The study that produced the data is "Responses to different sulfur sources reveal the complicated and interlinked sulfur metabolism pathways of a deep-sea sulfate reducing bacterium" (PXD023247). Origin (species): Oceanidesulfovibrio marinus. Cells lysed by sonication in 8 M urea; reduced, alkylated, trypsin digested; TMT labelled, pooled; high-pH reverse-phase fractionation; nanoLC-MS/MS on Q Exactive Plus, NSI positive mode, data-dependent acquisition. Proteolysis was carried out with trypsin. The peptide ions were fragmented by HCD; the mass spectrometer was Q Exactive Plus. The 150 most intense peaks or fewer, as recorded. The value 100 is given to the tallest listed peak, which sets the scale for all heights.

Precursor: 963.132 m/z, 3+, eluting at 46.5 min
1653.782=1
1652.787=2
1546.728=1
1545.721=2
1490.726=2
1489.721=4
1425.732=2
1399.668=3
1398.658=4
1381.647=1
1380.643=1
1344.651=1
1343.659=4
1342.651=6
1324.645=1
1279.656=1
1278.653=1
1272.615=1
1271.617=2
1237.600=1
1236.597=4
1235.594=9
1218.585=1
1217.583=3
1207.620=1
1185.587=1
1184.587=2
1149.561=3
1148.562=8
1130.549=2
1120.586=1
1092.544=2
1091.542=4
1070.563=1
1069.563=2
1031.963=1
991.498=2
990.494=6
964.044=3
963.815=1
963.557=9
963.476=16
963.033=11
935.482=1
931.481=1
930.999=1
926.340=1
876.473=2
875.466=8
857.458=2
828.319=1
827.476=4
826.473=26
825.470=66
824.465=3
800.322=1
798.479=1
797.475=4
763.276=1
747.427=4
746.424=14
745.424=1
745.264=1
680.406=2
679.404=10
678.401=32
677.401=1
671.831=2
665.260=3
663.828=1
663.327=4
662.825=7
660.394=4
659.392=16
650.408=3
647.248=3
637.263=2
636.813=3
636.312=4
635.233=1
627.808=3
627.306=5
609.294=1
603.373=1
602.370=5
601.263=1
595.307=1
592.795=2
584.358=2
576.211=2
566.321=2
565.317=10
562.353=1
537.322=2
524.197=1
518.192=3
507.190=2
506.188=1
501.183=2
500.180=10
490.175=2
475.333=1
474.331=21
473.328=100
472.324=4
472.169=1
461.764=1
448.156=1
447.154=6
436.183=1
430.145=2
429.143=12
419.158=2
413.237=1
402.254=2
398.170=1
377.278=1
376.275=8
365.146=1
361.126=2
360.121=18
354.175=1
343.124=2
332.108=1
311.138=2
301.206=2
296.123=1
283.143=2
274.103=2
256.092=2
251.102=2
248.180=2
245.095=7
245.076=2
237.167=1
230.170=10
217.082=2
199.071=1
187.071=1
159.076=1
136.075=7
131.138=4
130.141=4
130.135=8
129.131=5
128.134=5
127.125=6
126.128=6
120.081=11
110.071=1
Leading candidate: [TMT6plex]-ATYIFPM[Oxidation]DSAFYSGTDESGEPK[TMT6plex]
Match probability: 0.99
Mods: a TMT 6/10/11-plex tag on the N-terminus, oxidation on M7 and a TMT 6/10/11-plex tag on K22
Monoisotopic mass: 2886.3675 Da
Taxon: Oceanidesulfovibrio marinus
Measured neutral mass: 2886.374 Da
Residues whose order the peaks leave open: P6-M7
Ions assigned: F immonium at 120.081; tag reporter at 126.128; tag reporter at 127.125; tag reporter at 128.134; tag reporter at 129.131; tag reporter at 130.135; tag reporter at 130.141; tag reporter at 131.138; Y immonium at 136.075; int(SA) at 159.076; int(GE) at 187.071; int(TD-H2O) at 199.071; int(TD) at 217.082; intact tag at 230.170; y2++ at 237.167; int(DE) at 245.076; int(PM[Oxidation]) at 245.095; int(YS) at 251.102; int(DSA-H2O) at 256.092; int(DSA) at 274.103; int(FY-CO) at 283.143; b1 at 301.206; int(FY) at 311.138; int(DES) at 332.108; int(PM[Oxidation]D) at 360.121; int(PM[Oxidation]D) iso1 at 361.126; y1 at 376.275; y1 iso1 at 377.278; int(FYS) at 398.170; b2 at 402.254; int(PM[Oxidation]DS) at 447.154; int(PM[Oxidation]DS) iso1 at 448.156; y2 at 473.328; y2 iso1 at 474.331; y2 iso2 at 475.333; int(FPM[Oxidation]D) at 507.190; int(PM[Oxidation]DSA) at 518.192; a3 at 537.322; b3 at 565.317; b3 iso1 at 566.321; y3-H2O at 584.358; y3 at 602.370; y3 iso1 at 603.373; y10-H2O++ at 609.294; a4 at 650.408; y4 at 659.392; y4 iso1 at 660.394; int(PM[Oxidation]DSAF) at 665.260; b4 at 678.401; b4 iso1 at 679.404; b4 iso2 at 680.406; y5 at 746.424; y5 iso1 at 747.427; a5 at 797.475; a5 iso1 at 798.479; b5 at 825.470; b5 iso1 at 826.473; b5 iso2 at 827.476; y6-H2O at 857.458; y6 at 875.466; y6 iso1 at 876.473; y7 at 990.494; y7 iso1 at 991.498; y17++ at 1031.963; b7 at 1069.563; b7 iso1 at 1070.563; y8 at 1091.542; y8 iso1 at 1092.544; b8-CH4SO at 1120.586; y9-H2O at 1130.549; y9 at 1148.562; y9 iso1 at 1149.561; b8 at 1184.587; b8 iso1 at 1185.587; b9-CH4SO at 1207.620; y10-H2O at 1217.583; y10-H2O iso1 at 1218.585; y10 at 1235.594; y10 iso1 at 1236.597; y10 iso2 at 1237.600; b9 at 1271.617; b9 iso1 at 1272.615; b10-CH4SO at 1278.653; b10-CH4SO iso1 at 1279.656; b10-H2O at 1324.645; b10 at 1342.651; b10 iso1 at 1343.659; b10 iso2 at 1344.651; y11-H2O at 1380.643; y11-H2O iso1 at 1381.647; y11 at 1398.658; y11 iso1 at 1399.668; b11-CH4SO at 1425.732; b11 at 1489.721; b11 iso1 at 1490.726; y12 at 1545.721; y12 iso1 at 1546.728; b12 at 1652.787; b12 iso1 at 1653.782